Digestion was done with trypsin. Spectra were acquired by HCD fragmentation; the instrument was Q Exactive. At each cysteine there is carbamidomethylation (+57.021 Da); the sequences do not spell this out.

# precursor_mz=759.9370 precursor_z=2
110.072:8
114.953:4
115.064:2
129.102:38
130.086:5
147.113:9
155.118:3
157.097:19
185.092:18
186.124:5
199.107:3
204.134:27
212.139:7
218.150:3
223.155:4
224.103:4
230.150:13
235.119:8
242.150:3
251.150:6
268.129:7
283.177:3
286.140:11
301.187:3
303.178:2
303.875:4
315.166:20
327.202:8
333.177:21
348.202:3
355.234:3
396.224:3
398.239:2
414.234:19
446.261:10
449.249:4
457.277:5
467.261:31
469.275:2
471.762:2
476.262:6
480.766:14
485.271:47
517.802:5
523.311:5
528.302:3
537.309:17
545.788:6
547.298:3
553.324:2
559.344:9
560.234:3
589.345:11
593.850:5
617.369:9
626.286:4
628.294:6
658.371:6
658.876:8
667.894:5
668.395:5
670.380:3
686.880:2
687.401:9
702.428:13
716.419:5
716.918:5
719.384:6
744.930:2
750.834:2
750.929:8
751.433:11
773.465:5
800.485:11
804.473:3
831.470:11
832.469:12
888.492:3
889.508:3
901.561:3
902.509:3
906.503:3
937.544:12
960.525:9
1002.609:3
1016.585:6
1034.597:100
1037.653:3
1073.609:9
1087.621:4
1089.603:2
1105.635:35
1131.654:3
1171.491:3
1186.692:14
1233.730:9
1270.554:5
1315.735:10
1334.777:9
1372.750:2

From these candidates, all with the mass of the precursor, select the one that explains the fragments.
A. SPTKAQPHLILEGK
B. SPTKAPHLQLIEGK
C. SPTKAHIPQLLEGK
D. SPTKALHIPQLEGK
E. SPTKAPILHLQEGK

Select B (SPTKAPHLQLIEGK).

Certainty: 0.99
Ion assignments:
147.113	y1
204.134	y2
333.177	y3
446.261	y4
559.344	y5
687.401	y6
800.485	y7
937.544	y8
469.275	y8^2+
1034.597	y9
517.802	y9^2+
1105.635	y10
553.324	y10^2+
1233.730	y11
617.369	y11^2+
1334.777	y12
667.894	y12^2+
716.419	y13^2+
185.092	b2
286.140	b3
414.234	b4
485.271	b5
719.384	b7
832.469	b8
960.525	b9
480.766	b9^2+
1073.609	b10
537.309	b10^2+
1186.692	b11
593.850	b11^2+
1315.735	b12
658.371	b12^2+
1372.750	b13
686.880	b13^2+
129.102	y1-H2O
130.086	y1-NH3
186.124	y2-H2O
315.166	y3-H2O
670.380	y6-NH3
1016.585	y9-H2O
1087.621	y10-H2O
268.129	b3-H2O
396.224	b4-H2O
467.261	b5-H2O
471.762	b9-H2O^2+
528.302	b10-H2O^2+
157.097	a2
457.277	a5
804.473	a8
750.929	precursor-H2O^2+
199.107	int. PT
212.139	int. TK-H2O
223.155	int. HL-CO
230.150	int. TK
235.119	int. PH
242.150	int. LQ
251.150	int. HL
283.177	int. TKA-H2O
301.187	int. TKA
327.202	int. PTK
348.202	int. PHL
355.234	int. LQL
398.239	int. PTKA
476.262	int. PHLQ
589.345	int. PHLQL
702.428	int. PHLQLI
110.072	immonium H
658.876	b12^2+ 13C
668.395	y12^2+ 13C
716.918	y13^2+ 13C
751.433	precursor-H2O^2+ 13C